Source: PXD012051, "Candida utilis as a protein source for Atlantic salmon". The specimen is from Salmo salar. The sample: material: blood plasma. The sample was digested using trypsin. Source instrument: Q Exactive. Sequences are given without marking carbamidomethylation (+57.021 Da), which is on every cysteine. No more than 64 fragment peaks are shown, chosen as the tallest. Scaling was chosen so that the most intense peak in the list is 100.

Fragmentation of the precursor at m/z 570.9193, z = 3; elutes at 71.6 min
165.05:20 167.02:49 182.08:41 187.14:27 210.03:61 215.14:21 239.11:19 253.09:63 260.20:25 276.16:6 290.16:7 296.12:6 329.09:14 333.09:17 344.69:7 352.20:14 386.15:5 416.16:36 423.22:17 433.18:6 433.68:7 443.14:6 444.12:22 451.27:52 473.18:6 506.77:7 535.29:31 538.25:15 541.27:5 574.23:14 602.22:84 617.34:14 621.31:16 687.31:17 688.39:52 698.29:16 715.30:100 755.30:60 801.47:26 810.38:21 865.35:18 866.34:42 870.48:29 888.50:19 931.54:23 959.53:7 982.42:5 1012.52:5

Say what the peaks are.
y2 +EK 276.16
y3 +F 423.22
y4 +D 538.25
y5 +C 698.29
y6 +G 755.30
b2 +DH 253.09
b3 +Y 416.16
b4 +G 473.18
b5 +E 602.22
b6 +L 715.30
y7-H2O 865.35
y7-NH3 866.34
y7-H2O++ 433.18
b7-H2O 810.38
a5 574.23
a6 687.31
int. GCD 333.09

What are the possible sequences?
DHYGELLQGCDFEK (near certain)

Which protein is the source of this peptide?
Multiple inositol polyphosphate phosphatase 1 (LOC106577007, A0A1S3N460), residues 446 to 459.

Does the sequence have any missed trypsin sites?
No site was missed.